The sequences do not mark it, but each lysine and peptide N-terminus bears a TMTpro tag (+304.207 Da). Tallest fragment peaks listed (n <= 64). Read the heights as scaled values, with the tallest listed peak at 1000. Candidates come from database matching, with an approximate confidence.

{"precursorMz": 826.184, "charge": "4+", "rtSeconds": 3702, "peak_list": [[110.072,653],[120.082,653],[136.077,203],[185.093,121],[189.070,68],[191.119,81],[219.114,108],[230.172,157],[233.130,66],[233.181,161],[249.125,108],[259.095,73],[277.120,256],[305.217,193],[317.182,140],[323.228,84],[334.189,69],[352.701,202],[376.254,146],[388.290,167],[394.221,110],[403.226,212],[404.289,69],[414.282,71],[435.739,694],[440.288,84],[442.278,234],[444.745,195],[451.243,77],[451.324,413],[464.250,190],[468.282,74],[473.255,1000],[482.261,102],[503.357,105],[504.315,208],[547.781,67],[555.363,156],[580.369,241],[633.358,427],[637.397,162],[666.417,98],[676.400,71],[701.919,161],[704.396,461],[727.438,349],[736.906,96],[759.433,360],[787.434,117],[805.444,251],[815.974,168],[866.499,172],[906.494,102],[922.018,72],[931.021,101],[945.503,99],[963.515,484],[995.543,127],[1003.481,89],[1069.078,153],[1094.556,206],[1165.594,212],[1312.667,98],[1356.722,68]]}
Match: AQEATTGMAFEETIDENKFEK
Confidence: 90%
Not ruled out: n/a
PTMs: only the fixed ones | Protein match: 17S U2 SnRNP complex component HTATSF1 (Htatsf1, Q8BGC0) | Taxon: Mus musculus | Observed mass: 3300.707 Da | Order taken from the database: N17-K18
What each peak is:
m/z 120.082: imm(F)
m/z 963.515: b7
m/z 704.396: b4
m/z 633.358: b3
m/z 451.324: y1
m/z 759.433: y7^2
m/z 727.438: y3
m/z 277.120: int(FE)
m/z 805.444: b5
m/z 580.369: y2
m/z 1165.594: b9
m/z 504.315: b2
m/z 1094.556: b8
m/z 305.217: tag ion
m/z 866.499: y9^2
m/z 815.974: y8^2
m/z 637.397: y5^2
m/z 701.919: y6^2
m/z 1069.078: y12^2
m/z 376.254: b1
m/z 995.543: y11^2
m/z 787.434: b5-H2O
m/z 219.114: int(AF)
m/z 249.125: int(FE-CO)
m/z 906.494: b6
m/z 931.021: y10^2
m/z 945.503: b7-H2O
m/z 1312.667: b10
m/z 191.119: int(AF-CO)
m/z 468.282: y6^3
m/z 259.095: int(EE)
m/z 922.018: y10-H2O^2
m/z 676.400: a4
m/z 189.070: int(GM)

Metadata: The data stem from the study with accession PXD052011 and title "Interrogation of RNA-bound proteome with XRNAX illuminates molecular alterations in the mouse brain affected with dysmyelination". Taxon: Mus musculus. Sample details: material: whole brain. The proteins underwent trypsin digestion. The mass spectrometer used was Q Exactive HF-X, with HCD as the fragmentation method.